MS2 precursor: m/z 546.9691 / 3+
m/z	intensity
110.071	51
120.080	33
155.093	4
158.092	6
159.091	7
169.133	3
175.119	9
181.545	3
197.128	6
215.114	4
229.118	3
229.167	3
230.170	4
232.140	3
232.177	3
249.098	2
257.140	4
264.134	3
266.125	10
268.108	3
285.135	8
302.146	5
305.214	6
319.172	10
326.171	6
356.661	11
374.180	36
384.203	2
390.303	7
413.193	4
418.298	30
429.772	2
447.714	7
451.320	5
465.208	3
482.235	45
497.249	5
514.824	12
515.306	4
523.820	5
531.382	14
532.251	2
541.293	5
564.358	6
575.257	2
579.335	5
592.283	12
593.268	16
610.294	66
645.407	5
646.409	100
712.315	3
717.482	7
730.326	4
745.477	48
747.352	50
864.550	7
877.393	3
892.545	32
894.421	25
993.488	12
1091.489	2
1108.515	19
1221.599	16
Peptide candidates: {"[TMTpro]-LIDVFHQYSGR": "99%"}
Elemental formula: C69[13C]7H116N18[15N]2O20
Calculated mass: 1637.8850 Da
Explained intensity: 88%
Bonds covered: 10 of 10
Organism: Mus musculus
Peak identities: b3 (646.409), y5 (610.294), imm. H (110.071), y6 (747.352), b4 (745.477), y4 (482.235), y6^2 (374.180), imm. F (120.080), b5 (892.545), b1 (418.298), y7 (894.421), y9 (1108.515), y10 (1221.599), y5-NH3 (593.268), b2 (531.382), y5-H2O (592.283), y8 (993.488), int(HQ) (266.125), y3 (319.172), y1 (175.119), int(FH) (285.135), a5 (864.550), a1 (390.303), a4 (717.482), y7^2 (447.714), intact tag (305.214), y1-NH3 (158.092), y3-NH3 (302.146), y8^2 (497.249), precursor-NH3^3 (541.293), b7^2 (579.335), y6-NH3 (730.326), int(FHQ) (413.193), b6^2 (515.306), y2-NH3 (215.114), int(FH-CO) (257.140), y2 (232.140), y4-NH3 (465.208), int(ID) (229.118), y7-NH3 (877.393), y9-NH3 (1091.489), int(VFH) (384.203)

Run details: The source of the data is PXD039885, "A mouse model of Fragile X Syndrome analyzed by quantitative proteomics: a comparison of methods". Sample: Mus musculus. Recorded for this sample: material: cerebellum; tmt mix: wild type and Fmr1 knockout. Protein cleavage by trypsin. Acquisition: HCD on Orbitrap Eclipse.